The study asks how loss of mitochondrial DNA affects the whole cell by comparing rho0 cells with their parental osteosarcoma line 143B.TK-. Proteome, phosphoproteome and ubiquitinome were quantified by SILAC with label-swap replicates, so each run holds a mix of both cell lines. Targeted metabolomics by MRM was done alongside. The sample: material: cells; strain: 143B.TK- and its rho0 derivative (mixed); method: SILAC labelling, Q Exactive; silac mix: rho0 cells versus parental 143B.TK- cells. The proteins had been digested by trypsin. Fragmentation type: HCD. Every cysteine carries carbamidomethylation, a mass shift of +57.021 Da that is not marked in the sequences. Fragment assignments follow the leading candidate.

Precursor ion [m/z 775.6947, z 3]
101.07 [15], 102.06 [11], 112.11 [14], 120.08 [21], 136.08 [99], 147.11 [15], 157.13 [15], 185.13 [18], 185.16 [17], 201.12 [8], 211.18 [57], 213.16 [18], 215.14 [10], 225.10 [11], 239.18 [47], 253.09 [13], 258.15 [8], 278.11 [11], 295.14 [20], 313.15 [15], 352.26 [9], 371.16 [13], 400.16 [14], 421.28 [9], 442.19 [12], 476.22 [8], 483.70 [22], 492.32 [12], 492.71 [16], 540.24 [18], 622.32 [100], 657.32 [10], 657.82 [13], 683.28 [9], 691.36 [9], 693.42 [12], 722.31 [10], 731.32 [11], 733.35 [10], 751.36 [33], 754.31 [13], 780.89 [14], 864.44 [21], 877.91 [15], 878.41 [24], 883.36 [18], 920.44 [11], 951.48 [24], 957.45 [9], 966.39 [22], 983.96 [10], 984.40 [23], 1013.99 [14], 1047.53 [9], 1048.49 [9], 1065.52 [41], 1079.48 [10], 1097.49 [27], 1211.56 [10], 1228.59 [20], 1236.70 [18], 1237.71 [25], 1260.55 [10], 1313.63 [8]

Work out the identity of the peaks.
101.07 Imm-Q | 102.06 Imm-E | 120.08 Imm-F | 136.08 Imm-Y | 147.11 y1 | 201.12 int(SL) | 215.14 int(TL) | 225.10 a2 | 253.09 b2 | 258.15 y2-NH3 | 278.11 int(YN) | 400.16 b3 | 476.22 int(PSYQ) | 483.70 b9-H2O++ | 492.71 b9++ | 540.24 b10-H2O++ | 622.32 y5 | 683.28 b6 | 722.31 b13-H2O++ | 731.32 b13++ | 733.35 y6-H2O | 751.36 y6 | 754.31 b7 | 864.44 y7 | 877.91 y15-NH3++ | 878.41 y15-NH3++ isotope | 883.36 b8 | 951.48 y8 | 966.39 b9-H2O | 984.40 b9 | 1048.49 y9-NH3 | 1065.52 y9 | 1079.48 b10-H2O | 1097.49 b10 | 1211.56 y10-NH3 | 1228.59 y10 | 1260.55 b11

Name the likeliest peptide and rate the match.
1. N(+0.98)HFPGEAETLYNSLEPSYQK (almost certain, 99%)